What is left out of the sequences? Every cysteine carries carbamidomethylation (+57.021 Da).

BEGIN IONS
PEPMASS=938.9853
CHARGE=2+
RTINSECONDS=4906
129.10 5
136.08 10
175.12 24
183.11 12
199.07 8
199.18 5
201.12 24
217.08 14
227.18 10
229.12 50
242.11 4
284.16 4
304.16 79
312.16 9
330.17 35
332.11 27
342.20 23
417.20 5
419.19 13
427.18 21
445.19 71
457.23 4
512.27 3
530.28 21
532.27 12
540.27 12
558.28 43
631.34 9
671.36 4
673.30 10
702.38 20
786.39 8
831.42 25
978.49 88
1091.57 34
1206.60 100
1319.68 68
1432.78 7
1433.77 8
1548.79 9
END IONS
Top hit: LN[Deamidated]TDIIDIFEAVIDER
Estimated confidence: near certain
Chemical formula: C83H133N19O30; Calculated mass: 1875.9466 Da; Matched intensity: 93%; Cleavages seen: 14 of 15; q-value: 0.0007; From protein: Phosphoribosylamine--glycine ligase (purD, A3DEU8); Precursor neutral mass: 1875.956 Da; Order not shown by the fragments: L1-N2
Identified fragments: y10 (1206.60), y8 (978.49), y2 (304.16), b4 (445.19), y11 (1319.68), b2 (229.12), b5 (558.28), b3 (330.17), y9 (1091.57), internal N[Deamidated]TD (332.11), y7 (831.42), y1 (175.12), a2 (201.12), internal DII (342.20), b4-18 (427.18), a5 (530.28), y6 (702.38), internal N[Deamidated]T (217.08), y3 (419.19), b5-18 (540.27), y4 (532.27), internal II (227.18), y5 (631.34), b3-18 (312.16), b7 (786.39), internal N[Deamidated]T-18 (199.07), y12 (1432.78), a4 (417.20), internal II-28 (199.18), internal DIID (457.23), b6 (671.36)

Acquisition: The protease used was trypsin. Which instrument and fragmentation? Q Exactive and HCD.